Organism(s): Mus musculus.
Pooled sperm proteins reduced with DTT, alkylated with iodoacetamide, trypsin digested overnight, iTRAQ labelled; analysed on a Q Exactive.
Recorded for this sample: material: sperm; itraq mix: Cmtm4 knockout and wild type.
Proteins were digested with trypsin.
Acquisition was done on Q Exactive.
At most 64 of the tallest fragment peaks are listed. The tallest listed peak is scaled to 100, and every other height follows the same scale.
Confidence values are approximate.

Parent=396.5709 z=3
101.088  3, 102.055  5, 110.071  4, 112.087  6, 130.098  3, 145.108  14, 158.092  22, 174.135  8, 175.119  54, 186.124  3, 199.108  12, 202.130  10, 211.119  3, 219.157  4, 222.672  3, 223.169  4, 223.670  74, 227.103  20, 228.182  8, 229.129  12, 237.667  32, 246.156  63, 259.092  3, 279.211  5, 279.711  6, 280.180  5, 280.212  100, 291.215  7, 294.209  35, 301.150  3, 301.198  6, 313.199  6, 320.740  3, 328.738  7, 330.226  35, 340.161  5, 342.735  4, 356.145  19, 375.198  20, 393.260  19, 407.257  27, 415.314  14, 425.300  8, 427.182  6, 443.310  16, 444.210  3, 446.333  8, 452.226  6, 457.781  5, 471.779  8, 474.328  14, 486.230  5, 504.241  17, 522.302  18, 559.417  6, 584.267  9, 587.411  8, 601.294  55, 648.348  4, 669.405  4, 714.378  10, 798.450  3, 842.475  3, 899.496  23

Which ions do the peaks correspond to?
246.156 is y(2); 601.294 is y(5); 175.119 is y(1); 294.209 is b(3)^2+; 237.667 is b(2)^2+; 407.257 is b(5)^2+; 158.092 is y(1)-NH3; 227.103 is int PE; 375.198 is y(3); 356.145 is int PEE; 504.241 is y(4); 145.108 is cleaved tag; 474.328 is b(2); 199.108 is int PE-CO; 229.129 is y(2)-NH3; 202.130 is b(1); 714.378 is y(6); 584.267 is y(5)-NH3; 174.135 is a(1); 471.779 is b(6)^2+; 446.333 is a(2); 587.411 is b(3); 427.182 is int PEEA; 112.087 is immonium R-NH3; 559.417 is a(3); 486.230 is y(4)-H2O; 102.055 is immonium E; 342.735 is b(4)^2+; 301.150 is y(5)^2+; 259.092 is int EE

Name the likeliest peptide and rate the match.
[+144.1021]-GK[+144.1021]LPEEAR (99%)

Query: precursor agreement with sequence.
m/z (calc) = 396.5711; error = -0.4 ppm.

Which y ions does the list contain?
y1, y2, y3, y4, y5 and y6.

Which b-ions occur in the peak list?
b1, b2, b3, b4, b5 and b6.